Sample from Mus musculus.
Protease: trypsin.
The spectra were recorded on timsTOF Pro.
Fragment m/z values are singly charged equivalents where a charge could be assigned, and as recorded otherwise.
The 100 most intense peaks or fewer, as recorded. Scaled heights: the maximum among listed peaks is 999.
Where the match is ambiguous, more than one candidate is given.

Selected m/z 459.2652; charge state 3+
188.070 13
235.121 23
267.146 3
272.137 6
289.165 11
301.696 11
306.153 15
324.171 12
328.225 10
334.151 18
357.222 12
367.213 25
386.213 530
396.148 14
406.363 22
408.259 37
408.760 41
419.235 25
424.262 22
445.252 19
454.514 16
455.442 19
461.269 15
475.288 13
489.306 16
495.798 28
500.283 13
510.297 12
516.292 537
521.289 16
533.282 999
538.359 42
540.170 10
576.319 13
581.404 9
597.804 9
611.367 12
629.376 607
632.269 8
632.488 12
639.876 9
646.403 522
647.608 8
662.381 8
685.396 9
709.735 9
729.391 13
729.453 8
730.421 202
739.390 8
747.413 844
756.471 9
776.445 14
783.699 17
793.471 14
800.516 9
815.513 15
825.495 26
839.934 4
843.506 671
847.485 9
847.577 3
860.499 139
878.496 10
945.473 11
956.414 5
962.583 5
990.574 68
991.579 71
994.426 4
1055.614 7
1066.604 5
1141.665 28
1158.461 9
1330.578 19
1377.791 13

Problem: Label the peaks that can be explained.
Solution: y2 +NR (289.165), y3 +P (386.213), y4 +F (533.282), y4^2 (267.146), y5 +K[hydroxyisobutyryl] (747.413), y6 +I (860.499), y9 +APL (1141.665), y10^2 +H (639.876), b2 +PH (235.121), b3 +A (306.153), b5 +PL (516.292), b6 +I (629.376), b7 +K[hydroxyisobutyryl] (843.506), b8 +F (990.574), b8^2 (495.798), y2-NH3 (272.137), b6-H2O (611.367), b7-H2O (825.495), a7 (815.513), a8 (962.583), internal IK[hydroxyisobutyryl] (328.225), internal IK[hydroxyisobutyryl]F (475.288), internal PLIK[hydroxyisobutyryl] (538.359), b8 isotope (991.579)

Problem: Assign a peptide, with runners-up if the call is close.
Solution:
* PHAPLIK[hydroxyisobutyryl]FPNR: 0.90

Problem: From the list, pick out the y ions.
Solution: y2, y3, y4, y5, y6, y9 and y10.

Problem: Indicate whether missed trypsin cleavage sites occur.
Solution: None were missed.

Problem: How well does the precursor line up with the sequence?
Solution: Error in ppm: -2.5 (calculated m/z 459.2663).

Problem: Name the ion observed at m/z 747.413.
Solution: m/z 747.413 is y5: the last 5 residues (KFPNR), charge 1+.